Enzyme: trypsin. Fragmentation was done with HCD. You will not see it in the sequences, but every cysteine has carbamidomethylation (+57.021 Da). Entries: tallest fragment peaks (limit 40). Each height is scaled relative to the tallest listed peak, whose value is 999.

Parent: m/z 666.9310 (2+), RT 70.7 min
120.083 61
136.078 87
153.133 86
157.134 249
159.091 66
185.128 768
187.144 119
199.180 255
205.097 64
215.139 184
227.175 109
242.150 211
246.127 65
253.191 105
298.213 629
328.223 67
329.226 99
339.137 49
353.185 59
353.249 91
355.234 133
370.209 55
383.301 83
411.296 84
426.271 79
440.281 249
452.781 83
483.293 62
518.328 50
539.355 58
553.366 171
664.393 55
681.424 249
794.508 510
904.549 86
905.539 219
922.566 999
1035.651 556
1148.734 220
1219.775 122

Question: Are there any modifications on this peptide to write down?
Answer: Yes, the peptide is modified: a heavy SILAC label on K12.

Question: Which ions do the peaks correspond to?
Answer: 153.133: y1, 353.249: y3, 440.281: y4, 553.366: y5, 681.424: y6, 794.508: y7, 922.566: y8, 1035.651: y9, 518.328: y9^2, 1148.734: y10, 1219.775: y11, 185.128: b2, 298.213: b3, 411.296: b4, 539.355: b5, 664.393: y6-17, 904.549: y8-18, 905.539: y8-17, 452.781: y8-18^2, 157.134: a2, 383.301: a4, 199.180: int. LI-28, 227.175: int. LI, 242.150: int. IQ, 355.234: int. LIQ, 370.209: int. QLQ, 426.271: int. ALIQ, 483.293: int. IQLQ

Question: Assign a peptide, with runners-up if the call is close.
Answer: LALIQLQISSIK(+6) (high, 99%)

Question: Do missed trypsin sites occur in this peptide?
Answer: Missed sites: 0.

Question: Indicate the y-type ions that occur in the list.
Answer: y1, y3, y4, y5, y6, y7, y8, y9, y10 and y11.